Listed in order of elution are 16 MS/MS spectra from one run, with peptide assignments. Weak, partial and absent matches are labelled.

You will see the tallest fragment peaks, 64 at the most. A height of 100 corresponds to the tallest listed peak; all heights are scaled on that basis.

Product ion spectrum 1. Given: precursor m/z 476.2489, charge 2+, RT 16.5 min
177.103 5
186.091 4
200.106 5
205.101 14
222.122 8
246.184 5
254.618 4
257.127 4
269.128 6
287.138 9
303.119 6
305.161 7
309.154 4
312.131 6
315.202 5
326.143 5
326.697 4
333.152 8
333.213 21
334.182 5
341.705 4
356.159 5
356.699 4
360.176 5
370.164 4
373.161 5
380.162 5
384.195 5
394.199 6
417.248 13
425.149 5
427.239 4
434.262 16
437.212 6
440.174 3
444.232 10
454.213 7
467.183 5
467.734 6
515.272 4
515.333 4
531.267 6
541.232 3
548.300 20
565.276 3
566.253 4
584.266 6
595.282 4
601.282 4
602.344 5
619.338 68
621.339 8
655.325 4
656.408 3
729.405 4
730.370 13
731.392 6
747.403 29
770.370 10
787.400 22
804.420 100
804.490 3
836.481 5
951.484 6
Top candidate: FGQANTSVK
How sure: 0.99
Modified residues: none
Chemical formula: C41H66N12O14
Theoretical neutral mass: 950.4821 Da
Measured neutral mass: 950.483 Da
Fragment ions: 804.420 (y8), 619.338 (y6), 747.403 (y7), 787.400 (y8-NH3), 333.213 (y3), 548.300 (y5), 434.262 (y4), 730.370 (y7-NH3), 333.152 (b3), 305.161 (a3), 951.484 (precursor), 467.734 (precursor-NH3++), 394.199 (y8-NH3++), 177.103 (a2), 246.184 (y2), 315.202 (y3-H2O), 601.282 (b6-H2O)

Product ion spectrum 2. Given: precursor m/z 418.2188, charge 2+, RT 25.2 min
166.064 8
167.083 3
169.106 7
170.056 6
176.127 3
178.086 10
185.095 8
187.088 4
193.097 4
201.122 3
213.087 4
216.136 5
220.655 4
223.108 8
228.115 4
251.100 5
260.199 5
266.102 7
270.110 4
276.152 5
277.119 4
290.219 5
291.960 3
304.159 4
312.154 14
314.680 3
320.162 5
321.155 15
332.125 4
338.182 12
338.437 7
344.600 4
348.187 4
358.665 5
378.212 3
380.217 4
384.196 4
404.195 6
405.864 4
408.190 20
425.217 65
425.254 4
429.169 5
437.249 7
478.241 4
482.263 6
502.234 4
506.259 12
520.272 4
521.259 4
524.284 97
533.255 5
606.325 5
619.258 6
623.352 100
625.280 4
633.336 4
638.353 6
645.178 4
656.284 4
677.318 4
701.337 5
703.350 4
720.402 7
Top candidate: DPVVSYR
How sure: 0.99
Modified residues: none
Chemical formula: C37H58N10O12
Theoretical neutral mass: 834.4236 Da
Measured neutral mass: 834.423 Da
Fragment ions: 623.352 (y5), 524.284 (y4), 425.217 (y3), 408.190 (y3-NH3), 321.155 (y2-NH3), 312.154 (b3), 338.182 (y2), 185.095 (a2), 720.402 (y6), 606.325 (y5-NH3), 213.087 (b2)

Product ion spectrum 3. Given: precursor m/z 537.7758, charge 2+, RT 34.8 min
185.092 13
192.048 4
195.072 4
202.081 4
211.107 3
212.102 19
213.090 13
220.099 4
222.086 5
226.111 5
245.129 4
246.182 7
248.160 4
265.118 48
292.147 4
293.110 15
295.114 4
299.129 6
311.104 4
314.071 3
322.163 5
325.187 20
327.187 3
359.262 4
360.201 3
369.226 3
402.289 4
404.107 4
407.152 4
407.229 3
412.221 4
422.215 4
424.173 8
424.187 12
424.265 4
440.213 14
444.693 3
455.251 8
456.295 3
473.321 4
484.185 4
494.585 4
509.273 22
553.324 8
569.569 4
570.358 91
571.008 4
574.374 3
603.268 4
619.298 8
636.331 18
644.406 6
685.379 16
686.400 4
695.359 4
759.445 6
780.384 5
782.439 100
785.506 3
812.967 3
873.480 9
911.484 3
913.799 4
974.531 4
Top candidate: YEPDPNIVK
How sure: 0.99
Modified residues: none
Chemical formula: C49H75N11O16
Theoretical neutral mass: 1073.5393 Da
Measured neutral mass: 1073.537 Da
Fragment ions: 782.439 (y7), 570.358 (y5), 265.118 (a2), 325.187 (int PNI), 212.102 (int PN), 636.331 (int PDPNIV), 685.379 (y6), 293.110 (b2), 440.213 (int DPNI), 553.324 (y5-NH3), 246.182 (y2), 359.262 (y3), 911.484 (y8)

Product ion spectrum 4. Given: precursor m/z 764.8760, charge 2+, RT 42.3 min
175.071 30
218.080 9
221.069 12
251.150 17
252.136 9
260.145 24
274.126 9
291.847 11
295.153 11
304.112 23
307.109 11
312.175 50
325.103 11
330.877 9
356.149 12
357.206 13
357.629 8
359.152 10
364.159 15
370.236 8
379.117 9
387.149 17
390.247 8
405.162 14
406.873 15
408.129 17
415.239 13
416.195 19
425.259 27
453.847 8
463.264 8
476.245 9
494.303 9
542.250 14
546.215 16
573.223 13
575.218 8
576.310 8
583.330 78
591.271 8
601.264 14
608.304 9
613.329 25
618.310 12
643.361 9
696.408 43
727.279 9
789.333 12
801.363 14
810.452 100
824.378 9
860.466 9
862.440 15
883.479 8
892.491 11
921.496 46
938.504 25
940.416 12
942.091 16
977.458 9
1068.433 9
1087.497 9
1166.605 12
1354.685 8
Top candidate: SSETWQNLGTLHR
How sure: 0.99
Modified residues: none
Chemical formula: C65H101N21O22
Theoretical neutral mass: 1527.7430 Da
Measured neutral mass: 1527.737 Da
Fragment ions: 810.452 (y7), 583.330 (y5), 312.175 (y2), 921.496 (y8-NH3), 696.408 (y6), 175.071 (b2), 425.259 (y3), 613.329 (y10++), 938.504 (y8), 304.112 (b3), 251.150 (int LH), 387.149 (b4-H2O), 405.162 (b4), 573.223 (b5-H2O), 295.153 (y2-NH3), 1354.685 (y11)

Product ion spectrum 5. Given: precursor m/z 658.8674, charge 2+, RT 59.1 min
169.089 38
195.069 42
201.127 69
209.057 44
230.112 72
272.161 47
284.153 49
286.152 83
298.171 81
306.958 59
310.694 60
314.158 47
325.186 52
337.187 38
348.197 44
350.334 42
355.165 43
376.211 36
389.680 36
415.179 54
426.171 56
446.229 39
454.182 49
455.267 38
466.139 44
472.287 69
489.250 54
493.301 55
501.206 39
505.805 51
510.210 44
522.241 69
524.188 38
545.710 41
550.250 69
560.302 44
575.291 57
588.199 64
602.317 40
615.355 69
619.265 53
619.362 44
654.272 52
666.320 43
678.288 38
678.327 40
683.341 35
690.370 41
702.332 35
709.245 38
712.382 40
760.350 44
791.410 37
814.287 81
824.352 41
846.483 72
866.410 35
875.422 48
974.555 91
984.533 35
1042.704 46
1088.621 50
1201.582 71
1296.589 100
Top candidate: QTLQGVAFPISR
How sure: 0.70
Lower-ranked matches: another sequence or form, 0.30
Measured neutral mass: 1315.720 Da
Fragment ions: 974.555 (y9), 846.483 (y8), 230.112 (b2), 472.287 (y4), 325.186 (b3-H2O), 619.362 (y5), 337.187 (y6-NH3++), 455.267 (y4-NH3)

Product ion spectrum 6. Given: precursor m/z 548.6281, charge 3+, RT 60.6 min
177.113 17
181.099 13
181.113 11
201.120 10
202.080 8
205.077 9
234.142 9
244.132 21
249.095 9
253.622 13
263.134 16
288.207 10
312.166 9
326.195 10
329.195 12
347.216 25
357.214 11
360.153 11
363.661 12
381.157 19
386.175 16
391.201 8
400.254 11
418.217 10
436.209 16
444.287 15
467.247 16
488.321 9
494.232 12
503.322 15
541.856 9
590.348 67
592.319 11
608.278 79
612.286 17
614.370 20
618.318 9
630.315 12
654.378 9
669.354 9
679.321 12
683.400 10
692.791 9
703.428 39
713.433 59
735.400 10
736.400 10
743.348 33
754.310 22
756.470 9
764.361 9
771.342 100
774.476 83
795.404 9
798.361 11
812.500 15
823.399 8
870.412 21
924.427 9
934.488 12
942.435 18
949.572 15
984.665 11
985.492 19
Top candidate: AGHDINYVALSGVLSK
How sure: 0.99
Modified residues: none
Chemical formula: C73H118N20O23
Theoretical neutral mass: 1642.8679 Da
Measured neutral mass: 1642.862 Da
Fragment ions: 771.342 (b7), 774.476 (y8), 608.278 (b6), 590.348 (y6), 703.428 (y7), 743.348 (a7), 754.310 (b7-NH3), 870.412 (b8), 381.157 (b4), 386.175 (b7++), 503.322 (y5), 494.232 (b5), 357.214 (int LSGV), 756.470 (y8-H2O), 234.142 (y2), 924.427 (b9-NH3)

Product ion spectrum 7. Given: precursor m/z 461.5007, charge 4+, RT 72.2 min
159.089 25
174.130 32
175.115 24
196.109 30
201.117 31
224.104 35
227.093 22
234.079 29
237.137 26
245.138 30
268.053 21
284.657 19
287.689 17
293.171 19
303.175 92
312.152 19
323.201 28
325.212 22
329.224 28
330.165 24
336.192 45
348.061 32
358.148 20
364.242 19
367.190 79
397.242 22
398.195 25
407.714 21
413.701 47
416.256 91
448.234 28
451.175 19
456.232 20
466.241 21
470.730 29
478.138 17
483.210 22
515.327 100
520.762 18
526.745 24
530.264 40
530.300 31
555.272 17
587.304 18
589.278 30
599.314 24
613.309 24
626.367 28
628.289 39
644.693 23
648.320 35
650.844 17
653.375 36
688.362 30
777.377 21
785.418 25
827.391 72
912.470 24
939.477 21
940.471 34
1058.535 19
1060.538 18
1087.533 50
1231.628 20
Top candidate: PMQDRPTLFLEVIQR
How sure: 0.85
Lower-ranked matches: another sequence or form, 0.15
Modified residues: none
Chemical formula: C82H135N23O23S
Theoretical neutral mass: 1841.9822 Da
Measured neutral mass: 1841.974 Da
Fragment ions: 515.327 (y4), 303.175 (y2), 416.256 (y3), 413.701 (b7++), 628.289 (b5), 626.367 (y5-H2O), 939.477 (b8)

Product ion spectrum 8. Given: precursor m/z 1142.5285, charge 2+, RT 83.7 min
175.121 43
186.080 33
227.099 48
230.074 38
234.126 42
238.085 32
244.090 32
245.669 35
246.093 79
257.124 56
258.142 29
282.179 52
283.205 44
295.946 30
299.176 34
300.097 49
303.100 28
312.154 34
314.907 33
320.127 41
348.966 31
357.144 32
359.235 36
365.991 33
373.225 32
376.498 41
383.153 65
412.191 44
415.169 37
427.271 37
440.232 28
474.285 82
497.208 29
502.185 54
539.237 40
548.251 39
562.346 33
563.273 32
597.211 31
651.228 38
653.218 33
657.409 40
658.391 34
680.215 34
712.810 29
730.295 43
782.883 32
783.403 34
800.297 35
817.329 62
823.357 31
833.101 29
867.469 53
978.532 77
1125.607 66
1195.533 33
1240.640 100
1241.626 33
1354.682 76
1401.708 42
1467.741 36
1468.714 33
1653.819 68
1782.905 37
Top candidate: MNAGQEEGIDNFGTYALNALR
How sure: 0.90
Modified residues: none
Chemical formula: C97H150N28O34S
Theoretical neutral mass: 2283.0590 Da
Measured neutral mass: 2283.042 Da
Fragment ions: 246.093 (b2), 978.532 (y9), 1354.682 (y12), 1653.819 (y15), 1125.607 (y10), 817.329 (b8), 257.124 (int AGQ), 300.097 (b3-NH3), 175.121 (y1), 657.409 (y6), 1467.741 (y13), 359.235 (y3), 800.297 (b8-NH3)

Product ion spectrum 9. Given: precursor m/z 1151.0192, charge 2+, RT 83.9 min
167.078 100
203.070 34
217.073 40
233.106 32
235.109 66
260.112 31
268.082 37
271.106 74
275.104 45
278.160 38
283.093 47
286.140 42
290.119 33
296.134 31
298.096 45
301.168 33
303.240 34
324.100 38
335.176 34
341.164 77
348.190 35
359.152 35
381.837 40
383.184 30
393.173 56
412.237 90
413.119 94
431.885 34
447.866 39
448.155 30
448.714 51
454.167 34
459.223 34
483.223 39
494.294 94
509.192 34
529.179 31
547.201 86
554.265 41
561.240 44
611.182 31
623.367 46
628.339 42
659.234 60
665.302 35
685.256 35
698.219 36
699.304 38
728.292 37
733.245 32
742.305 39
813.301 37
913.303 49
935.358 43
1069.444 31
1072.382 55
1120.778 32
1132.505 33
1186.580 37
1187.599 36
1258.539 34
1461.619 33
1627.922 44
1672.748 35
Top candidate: NSSEEEGPWVWNTYQAYLK
How sure: 0.60
Lower-ranked matches: another sequence or form, 0.40
Measured neutral mass: 2300.024 Da
Fragment ions: 494.294 (y4), 547.201 (b5), 271.106 (b3-H2O), 1186.580 (y9), 813.301 (b8-NH3), 529.179 (b5-H2O)

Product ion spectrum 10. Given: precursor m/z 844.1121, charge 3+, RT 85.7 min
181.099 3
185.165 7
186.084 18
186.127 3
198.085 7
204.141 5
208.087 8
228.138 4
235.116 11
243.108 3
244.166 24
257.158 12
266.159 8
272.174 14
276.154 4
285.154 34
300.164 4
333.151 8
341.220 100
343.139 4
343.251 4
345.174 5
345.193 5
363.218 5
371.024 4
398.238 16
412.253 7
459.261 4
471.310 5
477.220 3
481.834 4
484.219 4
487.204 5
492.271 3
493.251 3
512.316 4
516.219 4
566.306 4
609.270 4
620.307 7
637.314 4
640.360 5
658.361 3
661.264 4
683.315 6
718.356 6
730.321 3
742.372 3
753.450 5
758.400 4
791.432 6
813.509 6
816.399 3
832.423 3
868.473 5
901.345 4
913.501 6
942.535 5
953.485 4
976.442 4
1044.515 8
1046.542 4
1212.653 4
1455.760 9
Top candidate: [+43.0058]-AAVLWEPHKPFTIEDIEVAPPK
How sure: 0.40
Lower-ranked matches: another sequence or form, 0.60
Measured neutral mass: 2529.314 Da
Fragment ions: 341.220 (y3), 285.154 (b3), 244.166 (y2), 186.084 (b2), 398.238 (b4), 257.158 (a3), 235.116 (int PH), 1455.760 (y13), 266.159 (int HK), 412.253 (y4), 753.450 (y7), 487.204 (int EDIE), 640.360 (y6), 868.473 (y8), 459.261 (int PFTI), 566.306 (b5-H2O), 758.400 (b13-H2O++)

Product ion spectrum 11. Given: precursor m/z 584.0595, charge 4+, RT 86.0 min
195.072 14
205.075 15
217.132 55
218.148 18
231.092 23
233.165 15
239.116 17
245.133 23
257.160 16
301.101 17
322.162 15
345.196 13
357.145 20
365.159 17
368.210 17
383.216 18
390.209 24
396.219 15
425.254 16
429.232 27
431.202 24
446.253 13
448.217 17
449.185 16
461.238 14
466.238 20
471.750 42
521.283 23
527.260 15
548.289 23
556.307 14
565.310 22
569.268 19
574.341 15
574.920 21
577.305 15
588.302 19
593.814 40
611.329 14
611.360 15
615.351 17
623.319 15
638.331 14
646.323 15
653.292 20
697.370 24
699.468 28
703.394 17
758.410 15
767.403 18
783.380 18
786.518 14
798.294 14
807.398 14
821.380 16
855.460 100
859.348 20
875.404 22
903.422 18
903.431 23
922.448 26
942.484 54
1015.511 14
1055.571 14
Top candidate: LNHTVPSGDLLMLSPFWLHR
How sure: 0.90
Modified residues: none
Chemical formula: C108H165N29O27S
Theoretical neutral mass: 2332.2150 Da
Measured neutral mass: 2332.209 Da
Fragment ions: 855.460 (y6), 942.484 (y7), 471.750 (y7++), 593.814 (y9++), 903.431 (b9-H2O), 548.289 (b5-NH3), 565.310 (b5), 466.238 (b4), 425.254 (y3), 758.410 (y5), 396.219 (y9+++), 1055.571 (y8)

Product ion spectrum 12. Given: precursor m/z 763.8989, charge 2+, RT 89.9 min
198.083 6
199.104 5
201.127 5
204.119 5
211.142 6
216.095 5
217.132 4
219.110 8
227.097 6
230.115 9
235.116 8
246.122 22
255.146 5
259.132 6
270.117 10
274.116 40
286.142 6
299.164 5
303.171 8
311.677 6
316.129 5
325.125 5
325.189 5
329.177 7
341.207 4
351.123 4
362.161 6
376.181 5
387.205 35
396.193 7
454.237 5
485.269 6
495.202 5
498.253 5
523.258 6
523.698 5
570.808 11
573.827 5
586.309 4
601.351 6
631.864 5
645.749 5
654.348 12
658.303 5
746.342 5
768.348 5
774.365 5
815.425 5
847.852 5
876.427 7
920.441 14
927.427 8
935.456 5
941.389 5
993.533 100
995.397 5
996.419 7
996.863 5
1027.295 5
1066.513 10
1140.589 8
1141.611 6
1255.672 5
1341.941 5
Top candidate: SWLFPELPGVPER
How sure: 0.35
Lower-ranked matches: another sequence or form, 0.65
Measured neutral mass: 1525.783 Da
Fragment ions: 993.533 (y9), 274.116 (b2), 387.205 (b3), 246.122 (a2), 654.348 (y6), 570.808 (y10++), 1140.589 (y10), 211.142 (int LP)

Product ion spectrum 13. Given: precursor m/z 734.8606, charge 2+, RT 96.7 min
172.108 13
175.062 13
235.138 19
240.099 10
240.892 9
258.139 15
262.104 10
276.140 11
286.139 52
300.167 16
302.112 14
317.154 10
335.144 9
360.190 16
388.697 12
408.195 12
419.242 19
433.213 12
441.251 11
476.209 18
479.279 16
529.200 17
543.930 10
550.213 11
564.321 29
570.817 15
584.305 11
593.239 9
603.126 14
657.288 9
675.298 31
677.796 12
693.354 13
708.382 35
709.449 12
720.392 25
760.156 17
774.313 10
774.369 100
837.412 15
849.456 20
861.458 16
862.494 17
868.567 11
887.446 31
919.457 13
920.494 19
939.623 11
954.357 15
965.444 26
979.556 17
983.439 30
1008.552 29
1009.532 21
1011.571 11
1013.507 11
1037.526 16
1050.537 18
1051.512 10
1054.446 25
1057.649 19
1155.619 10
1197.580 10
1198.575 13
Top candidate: [+43.0058]-EIFAQEAFAPFR
How sure: 0.40
Lower-ranked matches: another sequence or form, 0.60
Measured neutral mass: 1467.707 Da
Fragment ions: 286.139 (b2), 708.382 (y6), 419.242 (y3), 837.412 (y7), 433.213 (b3)

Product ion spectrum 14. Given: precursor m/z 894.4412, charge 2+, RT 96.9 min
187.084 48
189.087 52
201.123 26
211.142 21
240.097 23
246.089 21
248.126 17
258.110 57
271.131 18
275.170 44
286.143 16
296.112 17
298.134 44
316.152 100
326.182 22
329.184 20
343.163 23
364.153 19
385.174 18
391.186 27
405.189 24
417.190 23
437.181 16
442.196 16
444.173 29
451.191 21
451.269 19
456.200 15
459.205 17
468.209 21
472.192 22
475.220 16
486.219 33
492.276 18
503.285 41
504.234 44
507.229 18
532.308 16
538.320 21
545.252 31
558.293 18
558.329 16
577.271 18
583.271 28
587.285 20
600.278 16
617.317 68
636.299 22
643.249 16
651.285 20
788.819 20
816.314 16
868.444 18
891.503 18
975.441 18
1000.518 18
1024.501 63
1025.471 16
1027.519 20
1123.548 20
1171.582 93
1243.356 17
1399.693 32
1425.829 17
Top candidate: STSLDLFMYLNEVAGK
How sure: 0.99
Modified residues: none
Chemical formula: C80H126N18O26S
Theoretical neutral mass: 1786.8811 Da
Measured neutral mass: 1786.868 Da
Fragment ions: 316.152 (int SLD), 1171.582 (b10), 617.317 (b6), 1024.501 (y9), 258.110 (b3-H2O), 189.087 (b2), 275.170 (y3), 504.234 (b5), 503.285 (y5), 486.219 (b5-H2O), 1399.693 (y12), 343.163 (int NEV), 507.229 (int DLFM), 248.126 (a3)

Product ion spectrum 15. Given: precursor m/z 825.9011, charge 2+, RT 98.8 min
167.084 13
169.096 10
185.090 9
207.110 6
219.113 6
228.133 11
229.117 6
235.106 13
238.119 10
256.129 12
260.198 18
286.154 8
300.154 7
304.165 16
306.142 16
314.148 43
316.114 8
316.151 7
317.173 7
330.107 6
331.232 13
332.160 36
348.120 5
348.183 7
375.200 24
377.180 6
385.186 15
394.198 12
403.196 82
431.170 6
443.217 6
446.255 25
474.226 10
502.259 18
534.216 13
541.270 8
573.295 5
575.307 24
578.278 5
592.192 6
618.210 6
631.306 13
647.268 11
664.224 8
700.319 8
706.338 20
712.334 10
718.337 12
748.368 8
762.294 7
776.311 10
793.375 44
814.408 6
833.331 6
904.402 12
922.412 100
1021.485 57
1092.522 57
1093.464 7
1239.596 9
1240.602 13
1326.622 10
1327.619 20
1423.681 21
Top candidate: [+43.0058]-IAPSFAVESMEDALK
How sure: 0.85
Lower-ranked matches: another sequence or form, 0.15
Modified residues: carbamylation on the N-terminus
Chemical formula: C72H115N17O25S
Theoretical neutral mass: 1649.7971 Da
Measured neutral mass: 1649.788 Da
Fragment ions: 922.412 (y8), 403.196 (int APSF), 1092.522 (y10), 1021.485 (y9), 793.375 (y7), 314.148 (int PSF-H2O), 332.160 (int PSF), 446.255 (y4), 575.307 (y5), 1423.681 (y13), 706.338 (y6), 260.198 (y2), 306.142 (int SFA), 331.232 (y3), 631.306 (int PSFAVE), 1240.602 (y11 iso1), 235.106 (int SF), 256.129 (int APS), 904.402 (y8-H2O), 228.133 (b2), 1326.622 (y12), 712.334 (y13++), 169.096 (int AP), 238.119 (int APS-H2O), 185.090 (int PS), 1239.596 (y11), 316.114 (int EDA), 541.270 (b5-H2O), 300.154 (int AVE), 316.151 (int VES), 229.117 (int VE), 219.113 (int FA), 348.120 (int ESM)

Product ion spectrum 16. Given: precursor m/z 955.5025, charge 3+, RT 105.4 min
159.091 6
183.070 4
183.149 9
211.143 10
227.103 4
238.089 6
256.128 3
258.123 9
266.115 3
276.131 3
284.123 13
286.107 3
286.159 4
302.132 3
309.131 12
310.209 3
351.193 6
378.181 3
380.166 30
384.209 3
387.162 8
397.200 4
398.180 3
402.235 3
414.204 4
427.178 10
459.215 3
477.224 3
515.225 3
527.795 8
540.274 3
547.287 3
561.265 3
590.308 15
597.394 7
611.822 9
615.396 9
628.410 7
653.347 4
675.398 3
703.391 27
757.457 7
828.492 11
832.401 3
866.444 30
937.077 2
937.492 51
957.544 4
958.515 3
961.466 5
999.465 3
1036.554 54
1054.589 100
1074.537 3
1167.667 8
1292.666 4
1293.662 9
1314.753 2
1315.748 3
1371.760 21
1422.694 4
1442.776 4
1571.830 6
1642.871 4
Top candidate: [+43.0058]-GHAAPILYAVWAEAGFLPEAELLNLR
How sure: 0.90
Modified residues: carbamylation on the N-terminus
Chemical formula: C134H202N34O36
Theoretical neutral mass: 2863.5021 Da
Measured neutral mass: 2863.486 Da
Fragment ions: 1054.589 (y9), 1036.554 (b10), 937.492 (b9), 866.444 (b8), 380.166 (b4), 703.391 (b7), 1371.760 (y12), 590.308 (b6), 309.131 (b3), 828.492 (y7), 211.143 (int PI), 427.178 (int PEAE), 1293.662 (b12), 183.149 (int PI-CO), 611.822 (b11++), 258.123 (int WA), 1167.667 (y10), 527.795 (y9++), 628.410 (y5), 757.457 (y6), 159.091 (imm. W), 1571.830 (y14), 238.089 (b2), 957.544 (y8), 1422.694 (b13), 1642.871 (y15), 653.347 (int PEAELL), 227.103 (int PE), 1442.776 (y13), 1315.748 (y11 iso1), 477.224 (b5), 459.215 (b5-H2O), 1314.753 (y11)

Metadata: The sample derives from Rattus norvegicus. Liver tissue homogenized and lyophilized; bile after 6 h perfusion; FASP digestion and desalting; nanoHPLC (UltiMate 3000) coupled to ESI-QTOF Impact II; ProteinScape label-free quantification, emPAI for bile. Conditions of this sample: strain: Sprague-Dawley; material: liver tissue. Digestion enzyme: trypsin. Acquired on impact II.